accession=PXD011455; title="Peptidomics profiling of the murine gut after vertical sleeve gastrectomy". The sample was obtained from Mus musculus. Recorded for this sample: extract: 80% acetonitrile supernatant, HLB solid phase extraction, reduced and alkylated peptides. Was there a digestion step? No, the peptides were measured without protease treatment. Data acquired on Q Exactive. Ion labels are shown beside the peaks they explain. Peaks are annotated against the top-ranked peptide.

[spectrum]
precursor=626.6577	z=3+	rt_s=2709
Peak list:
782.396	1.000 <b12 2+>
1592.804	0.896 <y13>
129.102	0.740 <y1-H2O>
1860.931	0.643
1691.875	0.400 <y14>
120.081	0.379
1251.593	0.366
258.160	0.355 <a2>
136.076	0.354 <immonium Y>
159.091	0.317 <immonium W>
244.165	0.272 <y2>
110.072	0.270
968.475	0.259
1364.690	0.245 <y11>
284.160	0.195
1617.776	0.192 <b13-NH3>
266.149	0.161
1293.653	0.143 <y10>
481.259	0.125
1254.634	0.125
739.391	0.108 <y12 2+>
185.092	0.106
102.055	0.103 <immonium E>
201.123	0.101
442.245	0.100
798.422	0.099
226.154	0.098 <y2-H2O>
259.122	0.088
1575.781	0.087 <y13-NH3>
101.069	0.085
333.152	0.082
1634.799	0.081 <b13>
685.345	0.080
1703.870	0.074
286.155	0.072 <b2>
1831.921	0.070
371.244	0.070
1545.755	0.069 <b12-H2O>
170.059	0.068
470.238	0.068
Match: WVDIAKEC[Carbamidomethyl]ERYLAPK
Chance of being right: 99%
Formula: C85H132N22O24S
Theoretical neutral mass: 1876.9506 Da
Precursor error: +0.4 ppm
Bond coverage: 7 of 14
Precursor neutral mass: 1876.951 Da
Residues the ladder does not order: K6-L12, P14-K15